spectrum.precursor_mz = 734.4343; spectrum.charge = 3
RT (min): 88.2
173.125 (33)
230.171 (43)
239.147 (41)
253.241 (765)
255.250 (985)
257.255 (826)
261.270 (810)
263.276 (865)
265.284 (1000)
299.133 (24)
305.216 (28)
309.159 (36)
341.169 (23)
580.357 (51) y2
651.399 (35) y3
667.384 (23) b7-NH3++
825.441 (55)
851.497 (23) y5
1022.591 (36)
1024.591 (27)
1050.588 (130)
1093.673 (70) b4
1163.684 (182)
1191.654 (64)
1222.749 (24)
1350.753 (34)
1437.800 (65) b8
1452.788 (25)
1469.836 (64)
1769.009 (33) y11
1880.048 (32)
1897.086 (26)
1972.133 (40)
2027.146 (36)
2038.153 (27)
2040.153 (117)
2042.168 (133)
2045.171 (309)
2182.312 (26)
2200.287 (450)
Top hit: [+304.2071]-QLK[+304.2071]DEGASLAEK[+304.2071], 90%
Mods: a TMTpro tag on the N-terminus, a TMTpro tag on K3 and a TMTpro tag on K12 | Chemical formula: C78[13C]21H168N18[15N]6O30 | Error: -3.4 ppm | Matched intensity: 4% | Bonds covered: 6 of 11 | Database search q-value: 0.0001 | From protein: Tetratricopeptide repeat domain 33 (Ttc33, G3HHG9) | Location: 61-72 | Protein's organism: Cricetulus griseus | Precursor neutral mass: 2200.281 Da | Stretches of unproven order: L2-D4, E5-A7, E11-K12

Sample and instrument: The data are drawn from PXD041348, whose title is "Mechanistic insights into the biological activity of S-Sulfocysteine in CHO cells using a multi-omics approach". The biological material was derived from Cricetulus griseus. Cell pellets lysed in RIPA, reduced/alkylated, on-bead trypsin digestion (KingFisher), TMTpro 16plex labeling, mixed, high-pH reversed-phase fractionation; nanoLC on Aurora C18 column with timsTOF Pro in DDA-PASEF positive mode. Recorded for this sample: run type: fraction series; strain: CHO-K1 GS; material: cells; extract: tryptic peptides, high pH reversed-phase fraction; fraction: fraction 3. Cleaved with trypsin. Instrument used: timsTOF Pro.